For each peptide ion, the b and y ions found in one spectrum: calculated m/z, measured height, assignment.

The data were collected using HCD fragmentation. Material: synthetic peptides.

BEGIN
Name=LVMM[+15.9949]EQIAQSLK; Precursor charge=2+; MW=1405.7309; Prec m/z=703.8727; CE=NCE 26
m/e,abundance,ion
147.113,8,y1
213.160,31,b2
260.197,5,y2
344.200,6,b3
347.229,17,y3
475.287,12,y4
491.236,7,b4
532.276,13,y9^2
546.325,27,y5
597.797,100,y10^2
620.278,4,b5
647.331,8,y11^2
659.409,17,y6
748.337,6,b6
787.467,17,y7
861.421,6,b7
916.510,39,y8
932.458,3,b8
1063.545,26,y9
1147.549,2,b10
1194.586,45,y10
1293.654,2,y11
END

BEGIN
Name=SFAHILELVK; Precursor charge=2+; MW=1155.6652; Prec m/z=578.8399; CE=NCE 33
m/e,abundance,ion
147.113,84,y1
235.108,60,b2
246.181,35,y2
306.145,9,b3
359.265,18,y3
399.711,7,b7^2
426.271,100,y7^2
443.204,54,b4
456.253,3,b8^2
461.790,69,y8^2
488.308,17,y4
535.324,17,y9^2
556.288,45,b5
601.392,51,y5
669.372,22,b6
714.476,63,y6
798.414,69,b7
851.535,39,y7
911.499,50,b8
922.572,38,y8
1010.567,11,b9
END

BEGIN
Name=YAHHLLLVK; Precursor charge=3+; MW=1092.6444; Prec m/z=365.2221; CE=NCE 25
m/e,abundance,ion
147.113,63,y1
235.108,14,b2
246.181,36,y2
255.116,5,b4^2
293.220,2,y5^2
311.658,10,b5^2
359.265,32,y3
361.750,24,y6^2
368.200,20,b6^2
372.167,18,b3
424.742,11,b7^2
430.279,98,y7^2
465.798,100,y8^2
472.349,33,y4
509.226,24,b4
585.433,23,y5
622.310,20,b5
722.492,56,y6
735.394,21,b6
848.478,14,b7
END

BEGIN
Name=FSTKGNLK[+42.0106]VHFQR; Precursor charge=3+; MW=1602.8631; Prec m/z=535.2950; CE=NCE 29
m/e,abundance,ion
175.119,13,y1
235.108,12,b2
294.156,21,y4^2
303.178,6,y2
343.690,11,y5^2
428.743,9,y6^2
450.246,41,y3
459.756,6,b8^2
485.285,14,y7^2
542.307,4,y8^2
570.817,100,y9^2
577.819,5,b10^2
587.305,62,y4
634.865,64,y10^2
685.389,61,y11^2
686.373,42,y5
728.905,47,y12^2
748.399,5,b7
856.479,13,y6
1140.627,6,y9
END

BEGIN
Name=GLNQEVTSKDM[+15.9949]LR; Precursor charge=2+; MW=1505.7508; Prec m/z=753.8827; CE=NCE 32
m/e,abundance,ion
171.113,24,b2
175.119,20,y1
285.156,27,b3
288.203,7,y2
383.200,4,y6^2
413.214,15,b4
433.724,4,y7^2
435.238,27,y3
483.258,6,y8^2
542.257,26,b5
547.779,9,y9^2
550.265,28,y4
611.808,19,y10^2
641.325,9,b6
668.830,51,y11^2
678.360,17,y5
725.372,8,y12^2
742.373,4,b7
765.392,40,y6
866.440,100,y7
965.508,71,y8
1072.527,7,b10
1094.551,43,y9
1219.562,1,b11
1222.610,12,y10
1336.653,4,y11
END

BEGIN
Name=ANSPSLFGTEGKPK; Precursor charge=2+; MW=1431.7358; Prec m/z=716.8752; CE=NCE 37
m/e,abundance,ion
147.113,15,y1
186.087,98,b2
244.166,100,y2
273.119,33,b3
370.172,2,b4
372.261,10,y3
429.282,32,y4
432.235,6,y8^2
457.204,3,b5
532.293,6,y10^2
558.325,20,y5
570.288,4,b6
580.819,19,y11^2
624.335,6,y12^2
659.372,14,y6
716.394,90,y7
863.462,71,y8
875.426,3,b9
976.546,22,y9
1063.578,31,y10
1160.631,29,y11
1247.663,5,y12
END

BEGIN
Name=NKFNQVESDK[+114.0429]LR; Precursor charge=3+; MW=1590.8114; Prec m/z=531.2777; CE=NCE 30
m/e,abundance,ion
175.119,14,y1
243.145,10,b2
252.632,3,b4^2
265.674,1,y3^2
288.203,11,y2
316.661,27,b5^2
323.188,1,y4^2
366.195,3,b6^2
366.704,10,y5^2
390.214,4,b3
431.225,4,y6^2
480.759,2,y7^2
504.257,13,b4
530.341,15,y3
544.788,2,y8^2
601.810,2,y9^2
632.315,55,b5
645.368,21,y4
731.383,16,b6
732.400,93,y5
739.392,8,y11^2
860.426,5,b7
861.442,100,y6
960.511,13,y7
1062.485,1,b9
END

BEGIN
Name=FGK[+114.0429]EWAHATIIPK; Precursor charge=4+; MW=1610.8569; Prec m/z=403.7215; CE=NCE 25
m/e,abundance,ion
122.586,3,y2^2
147.113,17,y1
205.097,8,b2
224.121,4,b3^2
244.166,100,y2
288.642,1,b4^2
347.835,1,b8^3
357.250,14,y3
390.242,11,y7^2
425.761,16,y8^2
447.235,3,b3
469.930,32,y11^3
470.334,3,y4
485.730,3,b7^2
488.937,15,y12^3
518.801,19,y9^2
521.249,6,b8^2
571.381,7,y5
571.773,19,b9^2
576.278,2,b4
583.322,20,y10^2
628.315,9,b10^2
642.419,10,y6
704.391,9,y11^2
779.477,3,y7
833.394,1,b6
850.515,2,y8
1142.538,2,b9
END

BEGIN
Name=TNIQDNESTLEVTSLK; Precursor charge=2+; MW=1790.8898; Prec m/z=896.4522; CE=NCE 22
m/e,abundance,ion
147.113,16,y1
216.098,99,b2
260.197,8,y2
329.182,60,b3
347.229,25,y3
448.277,55,y4
457.241,29,b4
547.345,33,y5
572.267,31,b5
676.388,29,y6
686.310,6,b6
732.365,43,y13^2
788.907,99,y14^2
815.353,27,b7
845.928,6,y15^2
890.519,24,y8
977.551,68,y9
1106.594,31,y10
1116.517,9,b10
1220.637,47,y11
1245.559,13,b11
1335.664,100,y12
1344.628,15,b12
1445.675,13,b13
1463.722,78,y13
1576.807,15,y14
END